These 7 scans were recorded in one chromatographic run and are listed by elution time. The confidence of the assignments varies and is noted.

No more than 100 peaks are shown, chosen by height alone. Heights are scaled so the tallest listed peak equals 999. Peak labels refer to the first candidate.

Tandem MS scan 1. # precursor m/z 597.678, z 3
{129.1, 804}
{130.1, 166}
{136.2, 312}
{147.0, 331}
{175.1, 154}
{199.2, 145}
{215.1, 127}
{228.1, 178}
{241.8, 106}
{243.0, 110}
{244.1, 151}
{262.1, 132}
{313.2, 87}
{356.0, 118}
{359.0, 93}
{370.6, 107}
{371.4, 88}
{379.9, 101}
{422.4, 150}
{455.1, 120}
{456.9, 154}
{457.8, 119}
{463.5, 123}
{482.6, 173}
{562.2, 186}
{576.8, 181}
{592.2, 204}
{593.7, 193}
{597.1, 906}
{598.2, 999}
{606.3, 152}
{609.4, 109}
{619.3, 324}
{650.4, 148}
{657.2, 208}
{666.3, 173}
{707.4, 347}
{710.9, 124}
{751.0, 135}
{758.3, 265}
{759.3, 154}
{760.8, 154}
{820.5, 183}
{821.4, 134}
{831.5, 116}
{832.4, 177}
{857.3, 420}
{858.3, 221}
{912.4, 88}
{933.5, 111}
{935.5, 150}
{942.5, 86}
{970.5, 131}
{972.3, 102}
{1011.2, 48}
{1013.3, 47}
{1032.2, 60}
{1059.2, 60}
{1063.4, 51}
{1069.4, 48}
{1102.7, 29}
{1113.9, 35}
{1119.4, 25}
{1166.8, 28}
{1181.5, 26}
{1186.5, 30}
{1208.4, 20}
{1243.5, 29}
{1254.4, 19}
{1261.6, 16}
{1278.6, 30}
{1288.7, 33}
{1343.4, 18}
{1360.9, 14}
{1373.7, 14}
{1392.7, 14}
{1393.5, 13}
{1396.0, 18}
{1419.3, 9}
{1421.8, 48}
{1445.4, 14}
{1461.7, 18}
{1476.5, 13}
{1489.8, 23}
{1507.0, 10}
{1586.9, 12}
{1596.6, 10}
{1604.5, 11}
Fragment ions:
  129.1 a1
  857.3 b8
  707.4 y6
  147.0 y1
  619.3 b12-H2O²⁺
  758.3 b7
  858.3 b8+i
  657.2 b6
  820.5 y7
  759.3 b7+i
  760.8 y14²⁺
  606.3 y5
  244.1 y2
  970.5 b9
  215.1 b4²⁺
  455.1 y12³⁺
  933.5 y8
  379.9 b7²⁺
Candidate: RLTGNDTVLITAYKPK with an M+1 precursor (confidence 99%)
Matched intensity: 36%
Bond coverage: 10 of 15
Neutral mass: 1790.012 Da (M+1 peak)
Order not shown by the fragments: R1-L2, T3-G4, N5-D6, A12-K14

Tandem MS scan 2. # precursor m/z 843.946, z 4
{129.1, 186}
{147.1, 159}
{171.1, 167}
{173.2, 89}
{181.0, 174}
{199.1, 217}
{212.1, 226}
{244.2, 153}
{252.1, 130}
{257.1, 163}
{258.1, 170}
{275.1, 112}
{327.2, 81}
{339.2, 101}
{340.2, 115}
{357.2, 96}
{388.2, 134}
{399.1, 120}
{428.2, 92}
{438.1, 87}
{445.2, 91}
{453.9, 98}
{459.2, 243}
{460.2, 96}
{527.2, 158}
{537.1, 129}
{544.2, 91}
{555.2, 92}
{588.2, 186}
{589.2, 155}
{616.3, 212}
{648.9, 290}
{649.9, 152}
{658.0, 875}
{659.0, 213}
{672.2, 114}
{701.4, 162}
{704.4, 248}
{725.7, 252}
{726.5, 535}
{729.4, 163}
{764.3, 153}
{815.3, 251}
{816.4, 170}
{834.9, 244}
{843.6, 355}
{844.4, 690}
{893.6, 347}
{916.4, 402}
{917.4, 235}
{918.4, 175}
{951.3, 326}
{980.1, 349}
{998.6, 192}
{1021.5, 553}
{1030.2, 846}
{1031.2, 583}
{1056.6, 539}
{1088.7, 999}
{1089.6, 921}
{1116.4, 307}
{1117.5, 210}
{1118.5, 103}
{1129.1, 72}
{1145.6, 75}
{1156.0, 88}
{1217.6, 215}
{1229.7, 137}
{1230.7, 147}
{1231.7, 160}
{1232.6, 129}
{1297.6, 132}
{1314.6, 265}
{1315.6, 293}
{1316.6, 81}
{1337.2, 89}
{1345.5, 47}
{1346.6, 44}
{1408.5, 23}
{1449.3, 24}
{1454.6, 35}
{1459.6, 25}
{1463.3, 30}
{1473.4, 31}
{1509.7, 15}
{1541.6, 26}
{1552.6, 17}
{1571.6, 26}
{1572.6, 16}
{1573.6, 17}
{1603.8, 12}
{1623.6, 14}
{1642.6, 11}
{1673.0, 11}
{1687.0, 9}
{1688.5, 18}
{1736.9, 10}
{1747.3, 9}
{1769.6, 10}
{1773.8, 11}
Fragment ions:
  658.0 y12²⁺
  1030.2 b20²⁺
  1021.5 b20-NH3²⁺ or b20-H2O²⁺
  916.4 y8
  893.6 b17²⁺
  951.3 b18²⁺
  1116.4 y10
  1314.6 y12
  815.3 y7
  834.9 b16-H2O²⁺ or y16-H2O²⁺
  459.2 y4
  917.4 y8+i
  1217.6 y11
  616.3 b11²⁺
  129.1 b2²⁺ or y1-H2O
  588.2 y5
  816.4 y7+i
  258.1 y2-NH3
  257.1 b2
  729.4 b13²⁺
  701.4 y6
  1231.7 b11
  147.1 y1
  388.2 y3
  1297.6 y12-NH3
  1232.6 b11+i
  275.1 y2
  453.9 b8²⁺
  460.2 y4+i
  1337.2 b26²⁺
  1156.0 b23-NH3²⁺ or b23-H2O²⁺
  438.1 b4-NH3
  1129.1 b22²⁺
  1345.5 y26-H2O²⁺
  1454.6 y14-H2O
  1459.6 y28²⁺
Candidate: KKPTPIQLNPNPEGTAVN[Deamidated]GTPTAETNLEALQK (confidence 80%); else KKPTPIQLN[Deamidated]PNPEGTAVNGTPTAETNLEALQK (confidence 10%)
The site of the modification is ambiguous.
Neutral mass: 3371.755 Da

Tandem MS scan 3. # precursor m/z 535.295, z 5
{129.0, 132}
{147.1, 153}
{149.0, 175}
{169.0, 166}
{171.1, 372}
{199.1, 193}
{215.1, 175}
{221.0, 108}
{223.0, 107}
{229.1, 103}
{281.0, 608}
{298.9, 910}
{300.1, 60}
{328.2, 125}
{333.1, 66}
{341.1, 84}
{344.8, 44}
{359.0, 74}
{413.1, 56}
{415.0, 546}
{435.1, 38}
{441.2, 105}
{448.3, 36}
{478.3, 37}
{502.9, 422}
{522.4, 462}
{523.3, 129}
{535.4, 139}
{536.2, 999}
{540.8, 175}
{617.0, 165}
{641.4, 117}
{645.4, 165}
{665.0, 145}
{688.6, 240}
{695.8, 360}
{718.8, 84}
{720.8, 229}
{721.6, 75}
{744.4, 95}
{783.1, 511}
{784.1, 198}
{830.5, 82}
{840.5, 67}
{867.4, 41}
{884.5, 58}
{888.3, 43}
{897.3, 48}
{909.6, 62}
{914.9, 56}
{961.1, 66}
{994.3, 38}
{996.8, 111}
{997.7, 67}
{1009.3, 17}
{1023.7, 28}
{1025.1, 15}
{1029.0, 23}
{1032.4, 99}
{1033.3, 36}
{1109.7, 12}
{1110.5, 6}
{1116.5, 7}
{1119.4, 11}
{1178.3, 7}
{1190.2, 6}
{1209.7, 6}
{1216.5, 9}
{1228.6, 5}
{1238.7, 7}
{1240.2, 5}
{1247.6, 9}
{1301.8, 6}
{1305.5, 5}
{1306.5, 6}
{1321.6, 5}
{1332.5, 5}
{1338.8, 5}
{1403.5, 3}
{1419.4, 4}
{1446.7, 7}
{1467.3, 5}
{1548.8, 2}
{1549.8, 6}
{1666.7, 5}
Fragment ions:
  783.1 y13²⁺
  522.4 y13³⁺
  171.1 a2
  688.6 y18³⁺
  720.8 y19³⁺
  199.1 b2
  147.1 y1
  665.0 y17³⁺
  129.0 y1-H2O
  328.2 b3
  641.4 y16³⁺
  996.8 y17²⁺
  221.0 b4²⁺
  441.2 b4
  229.1 y2-NH3
  1032.4 y18²⁺
  744.4 y20³⁺
  840.5 y14²⁺
  961.1 y16²⁺
  333.1 y3
  897.3 y15²⁺
  478.3 y8²⁺
  448.3 y4
Candidate: VVEIAPAAQLDPQLRDRLTHDSVK with an M+1 precursor (confidence 80%); else VVEIAPAAQ[Deamidated]LDPQLRDRLTHDSVK (confidence 5%)
The extra dalton could be deamidation or an isotope peak.
Protein match: Pyruvate carboxylase (LOC108715122, A0A1L8GCZ4)
Neutral mass: 2671.439 Da (M+1 peak)

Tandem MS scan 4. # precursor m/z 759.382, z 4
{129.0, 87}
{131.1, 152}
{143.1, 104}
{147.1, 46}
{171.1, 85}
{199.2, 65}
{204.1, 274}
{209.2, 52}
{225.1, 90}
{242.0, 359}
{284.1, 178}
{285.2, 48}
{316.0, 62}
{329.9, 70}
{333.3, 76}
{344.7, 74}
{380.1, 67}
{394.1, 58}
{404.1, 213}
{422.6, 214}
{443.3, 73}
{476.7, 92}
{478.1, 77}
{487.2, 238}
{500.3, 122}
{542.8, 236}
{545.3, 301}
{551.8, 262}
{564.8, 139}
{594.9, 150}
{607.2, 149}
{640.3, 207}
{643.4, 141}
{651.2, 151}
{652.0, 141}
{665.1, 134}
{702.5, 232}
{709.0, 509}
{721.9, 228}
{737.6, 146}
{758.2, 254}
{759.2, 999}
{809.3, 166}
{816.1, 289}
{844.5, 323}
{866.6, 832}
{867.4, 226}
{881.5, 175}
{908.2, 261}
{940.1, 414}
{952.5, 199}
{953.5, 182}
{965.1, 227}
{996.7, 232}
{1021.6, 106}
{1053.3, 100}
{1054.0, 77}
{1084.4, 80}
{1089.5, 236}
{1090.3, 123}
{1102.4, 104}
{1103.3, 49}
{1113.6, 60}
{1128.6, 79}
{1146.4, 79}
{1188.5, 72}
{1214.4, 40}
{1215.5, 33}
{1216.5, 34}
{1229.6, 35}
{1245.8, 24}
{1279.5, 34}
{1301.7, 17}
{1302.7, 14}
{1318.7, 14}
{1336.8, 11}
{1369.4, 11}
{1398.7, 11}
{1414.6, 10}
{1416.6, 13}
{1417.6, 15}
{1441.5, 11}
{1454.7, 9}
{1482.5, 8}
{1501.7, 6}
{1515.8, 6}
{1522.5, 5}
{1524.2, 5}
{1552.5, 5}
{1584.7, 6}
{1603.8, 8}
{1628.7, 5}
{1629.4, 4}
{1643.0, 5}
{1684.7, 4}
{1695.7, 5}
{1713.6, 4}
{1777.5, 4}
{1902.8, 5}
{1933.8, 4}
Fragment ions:
  866.6 y16²⁺
  709.0 y13²⁺
  242.0 b2
  545.3 y10²⁺
  816.1 y15²⁺
  204.1 y2
  908.2 b8
  1089.5 y10
  404.1 y4
  640.3 y6
  952.5 y9
  881.5 y8
  651.2 y12²⁺
  594.9 y11²⁺
  607.2 b5
  1090.3 y10+i
  476.7 y9²⁺
  225.1 b2-NH3
  129.0 y1-H2O
  171.1 b3²⁺
  333.3 y3
  1188.5 y11
  316.0 y3-NH3
  147.1 y1
  1214.4 y22²⁺
  1301.7 y12
  1302.7 y12+i
  1416.6 y13
  1515.8 y14
Candidate: LQVEHTVTEEITDVDLVHAQIHVAEGK with an aluminium ion in place of three protons (+23.958 Da); the site is not settled (confidence 90%)
Neutral mass: 3033.499 Da

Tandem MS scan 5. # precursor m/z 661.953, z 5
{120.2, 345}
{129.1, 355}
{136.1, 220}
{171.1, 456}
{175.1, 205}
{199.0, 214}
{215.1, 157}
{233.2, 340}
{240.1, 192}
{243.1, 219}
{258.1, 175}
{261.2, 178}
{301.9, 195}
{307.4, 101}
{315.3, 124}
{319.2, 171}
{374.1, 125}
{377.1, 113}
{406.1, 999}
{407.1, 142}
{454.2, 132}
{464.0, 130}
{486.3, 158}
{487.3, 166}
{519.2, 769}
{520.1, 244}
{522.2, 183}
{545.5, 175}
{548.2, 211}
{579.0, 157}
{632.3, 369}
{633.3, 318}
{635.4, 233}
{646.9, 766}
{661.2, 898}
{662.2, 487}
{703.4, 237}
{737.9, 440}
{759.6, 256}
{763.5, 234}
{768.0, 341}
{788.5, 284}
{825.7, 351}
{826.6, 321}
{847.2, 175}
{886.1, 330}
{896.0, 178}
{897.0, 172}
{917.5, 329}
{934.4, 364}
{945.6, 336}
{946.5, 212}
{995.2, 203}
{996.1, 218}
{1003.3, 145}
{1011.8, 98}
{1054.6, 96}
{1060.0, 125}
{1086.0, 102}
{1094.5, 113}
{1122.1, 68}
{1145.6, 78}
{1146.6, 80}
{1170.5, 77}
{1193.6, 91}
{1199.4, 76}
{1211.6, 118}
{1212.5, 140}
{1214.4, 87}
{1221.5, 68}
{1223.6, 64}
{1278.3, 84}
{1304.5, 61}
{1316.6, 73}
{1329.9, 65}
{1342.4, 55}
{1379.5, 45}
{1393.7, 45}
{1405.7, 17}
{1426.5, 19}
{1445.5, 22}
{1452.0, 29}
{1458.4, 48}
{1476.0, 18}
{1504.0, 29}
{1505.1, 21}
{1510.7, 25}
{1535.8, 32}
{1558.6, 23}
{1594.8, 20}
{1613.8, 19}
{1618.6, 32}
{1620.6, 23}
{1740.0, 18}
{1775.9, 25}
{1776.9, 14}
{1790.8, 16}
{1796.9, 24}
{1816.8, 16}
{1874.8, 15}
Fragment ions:
  406.1 y4
  519.2 y5
  171.1 a2
  632.3 y6
  825.7 b22³⁺
  768.0 b14²⁺
  945.6 y9 or b17²⁺
  886.1 y16²⁺
  520.1 y5+i
  635.4 b6
  996.1 b27³⁺
  199.0 b2
  175.1 y1
  995.2 b18²⁺
  319.2 y3
  215.1 y2-NH3
  407.1 y4+i
  1211.6 b11
  1094.5 b10-H2O
  1193.6 b11-H2O
  1170.5 y11-H2O
  1316.6 y12
  1393.7 b25²⁺
  1775.9 b16
  1776.9 b16+i
Candidate: VVGIEHINHLVHDAIQNVKQDDPTLLSSGR with an M+1 precursor (confidence 90%)
Matched intensity: 35%
Bond coverage: 12 of 29
Protein match: Protein-L-isoaspartate O-methyltransferase (XB5997770.L, A0A1L8FB13)
Neutral mass: 3304.729 Da (M+1 peak)
Order not shown by the fragments: G3-H6, I7-V11, H12-A14, I15-Q16, N17-V18, K19-D22, P23-T24, S28-G29

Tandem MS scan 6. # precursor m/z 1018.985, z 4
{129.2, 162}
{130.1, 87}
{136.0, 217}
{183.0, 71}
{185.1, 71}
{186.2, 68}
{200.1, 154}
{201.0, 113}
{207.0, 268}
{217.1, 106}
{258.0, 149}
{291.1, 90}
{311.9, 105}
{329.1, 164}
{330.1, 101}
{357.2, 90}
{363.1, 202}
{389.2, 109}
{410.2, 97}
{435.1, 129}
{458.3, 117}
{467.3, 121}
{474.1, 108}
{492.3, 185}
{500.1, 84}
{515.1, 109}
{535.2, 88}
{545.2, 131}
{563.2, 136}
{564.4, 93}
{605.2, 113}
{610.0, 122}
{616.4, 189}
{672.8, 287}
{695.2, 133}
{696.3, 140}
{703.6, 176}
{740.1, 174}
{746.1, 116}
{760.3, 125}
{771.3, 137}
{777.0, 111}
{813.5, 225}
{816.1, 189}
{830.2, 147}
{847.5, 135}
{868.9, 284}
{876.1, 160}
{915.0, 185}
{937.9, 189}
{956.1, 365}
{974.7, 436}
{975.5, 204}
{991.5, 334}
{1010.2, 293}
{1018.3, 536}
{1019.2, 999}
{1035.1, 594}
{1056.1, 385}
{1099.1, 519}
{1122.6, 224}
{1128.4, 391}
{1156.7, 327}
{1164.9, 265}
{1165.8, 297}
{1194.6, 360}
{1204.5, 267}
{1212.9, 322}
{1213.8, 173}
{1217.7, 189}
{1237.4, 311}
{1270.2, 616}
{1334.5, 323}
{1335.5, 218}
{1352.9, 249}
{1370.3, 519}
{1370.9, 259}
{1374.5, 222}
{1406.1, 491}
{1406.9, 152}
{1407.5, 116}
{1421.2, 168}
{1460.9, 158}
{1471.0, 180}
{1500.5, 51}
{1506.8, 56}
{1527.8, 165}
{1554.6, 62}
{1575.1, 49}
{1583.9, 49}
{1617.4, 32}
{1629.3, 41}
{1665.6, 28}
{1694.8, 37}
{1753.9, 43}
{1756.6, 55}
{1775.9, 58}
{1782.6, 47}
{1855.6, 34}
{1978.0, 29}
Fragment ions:
  1035.1 y22²⁺
  1099.1 y23²⁺
  1406.1 y29²⁺
  1128.4 y34³⁺
  956.1 y20²⁺
  1194.6 y36³⁺
  991.5 y21²⁺
  1156.7 y24²⁺
  1212.9 y25²⁺
  207.0 a2
  1370.9 y28²⁺
  813.5 y17²⁺
  363.1 b3
  937.9 y29³⁺
  616.4 y13²⁺
  492.3 b4
  129.2 y1-H2O
  563.2 b5
  847.5 y26³⁺
  545.2 b5-H2O
  760.3 b7-H2O
  474.1 b4-H2O
  217.1 b2-H2O or y5²⁺
  291.1 y3
  535.2 a5
  1782.6 y36-H2O²⁺
Candidate: SFQEAQSELNQAAEDLN[Deamidated]QSAGEVVHASRGQSGELAAASGK (confidence 40%); else SFQEAQSELNQAAEDLNQSAGEVVHASRGQSGELAAASGK with an M+1 precursor (confidence 35%); else SFQEAQSELN[Deamidated]QAAEDLNQSAGEVVHASRGQSGELAAASGK (confidence 10%); else SFQEAQSELNQAAEDLNQ[Deamidated]SAGEVVHASRGQSGELAAASGK (confidence 5%)
Neutral mass: 4071.911 Da

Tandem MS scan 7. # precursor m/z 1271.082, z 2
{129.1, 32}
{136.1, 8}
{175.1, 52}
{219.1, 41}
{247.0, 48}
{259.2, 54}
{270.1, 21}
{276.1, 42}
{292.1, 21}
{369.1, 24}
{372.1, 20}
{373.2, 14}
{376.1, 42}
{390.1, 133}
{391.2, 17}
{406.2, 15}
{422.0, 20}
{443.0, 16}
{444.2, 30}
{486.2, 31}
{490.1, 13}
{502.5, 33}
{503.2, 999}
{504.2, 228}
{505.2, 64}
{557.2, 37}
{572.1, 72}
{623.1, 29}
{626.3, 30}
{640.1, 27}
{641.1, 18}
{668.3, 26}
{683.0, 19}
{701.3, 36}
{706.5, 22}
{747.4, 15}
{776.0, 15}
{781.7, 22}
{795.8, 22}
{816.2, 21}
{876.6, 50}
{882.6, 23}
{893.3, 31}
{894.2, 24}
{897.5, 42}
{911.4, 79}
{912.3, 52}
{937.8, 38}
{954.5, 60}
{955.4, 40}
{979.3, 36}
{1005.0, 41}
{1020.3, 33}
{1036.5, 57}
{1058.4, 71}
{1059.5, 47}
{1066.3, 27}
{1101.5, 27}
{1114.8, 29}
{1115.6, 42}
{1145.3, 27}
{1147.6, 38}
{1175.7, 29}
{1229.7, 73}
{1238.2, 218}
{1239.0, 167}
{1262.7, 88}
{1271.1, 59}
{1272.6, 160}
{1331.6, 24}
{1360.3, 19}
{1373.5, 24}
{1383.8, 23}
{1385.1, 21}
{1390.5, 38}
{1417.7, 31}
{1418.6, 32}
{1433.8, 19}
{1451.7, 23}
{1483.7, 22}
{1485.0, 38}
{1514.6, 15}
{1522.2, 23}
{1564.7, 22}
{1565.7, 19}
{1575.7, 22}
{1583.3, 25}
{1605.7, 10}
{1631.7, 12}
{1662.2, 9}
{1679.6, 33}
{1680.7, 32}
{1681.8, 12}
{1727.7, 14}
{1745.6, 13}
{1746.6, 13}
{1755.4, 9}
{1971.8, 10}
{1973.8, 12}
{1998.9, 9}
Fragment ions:
  503.2 y4
  504.2 y4+i
  390.1 y3
  1262.7 p-NH3²⁺
  911.4 b7
  1058.4 b8
  505.2 b4
  259.2 y2-NH3
  175.1 y1
  912.3 b7+i
  247.0 b2
  1059.5 b8+i
  376.1 b3
  276.1 y2
  219.1 a2
  486.2 y4-NH3
  893.3 b7-H2O
  1145.3 b9
  640.1 a5
  668.3 b5
  1483.7 y13
  372.1 y3-H2O
  391.2 y3+i
  1727.7 y15-H2O
  136.1 imm. Y
Candidate: VFEEYKDFSTQFGPVEC[Dioxidation]LNTR (confidence 80%)
Neutral mass: 2540.149 Da

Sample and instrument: The specimen is from Xenopus laevis. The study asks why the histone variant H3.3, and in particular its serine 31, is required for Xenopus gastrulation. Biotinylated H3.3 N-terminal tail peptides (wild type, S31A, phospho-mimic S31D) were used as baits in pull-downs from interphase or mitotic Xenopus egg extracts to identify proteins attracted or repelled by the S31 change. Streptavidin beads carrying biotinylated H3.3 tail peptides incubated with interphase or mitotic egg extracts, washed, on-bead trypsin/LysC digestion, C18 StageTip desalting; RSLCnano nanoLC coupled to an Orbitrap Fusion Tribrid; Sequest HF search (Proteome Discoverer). Sample details: material: egg extract; extract: biotinylated H3.3 N-terminal tail peptide pull-down, streptavidin beads. Proteins were proteolysed with trypsin. Precursor fragmentation: HCD. Fragments were measured at unit resolution, so match them within 0.5 m/z.